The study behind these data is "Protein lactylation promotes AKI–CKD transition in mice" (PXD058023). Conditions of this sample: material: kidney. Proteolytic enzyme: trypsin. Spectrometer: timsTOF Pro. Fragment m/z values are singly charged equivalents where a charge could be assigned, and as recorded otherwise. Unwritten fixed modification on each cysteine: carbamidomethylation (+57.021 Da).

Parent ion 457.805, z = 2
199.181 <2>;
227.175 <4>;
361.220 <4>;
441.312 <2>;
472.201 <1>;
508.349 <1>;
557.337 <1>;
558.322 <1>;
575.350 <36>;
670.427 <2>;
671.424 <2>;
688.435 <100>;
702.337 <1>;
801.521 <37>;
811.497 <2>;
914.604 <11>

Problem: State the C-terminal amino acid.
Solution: That is arginine (R).

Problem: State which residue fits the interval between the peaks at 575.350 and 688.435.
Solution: Delta = 113.085; match: leucine or isoleucine (L/I) (residue mass 113.084).

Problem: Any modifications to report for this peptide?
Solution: Yes. Mods: hydroxyisobutyrylation on K4.

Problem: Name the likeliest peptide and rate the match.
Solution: LLLK[hydroxyisobutyryl]SVR
Certainty: 0.90
Not ruled out: none

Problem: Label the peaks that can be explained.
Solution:
199.181  a(2)
227.175  b(2)
361.220  y(3)
557.337  y(4)-H2O
558.322  y(4)-NH3
575.350  y(4)
670.427  y(5)-H2O
688.435  y(5)
801.521  y(6)
914.604  parent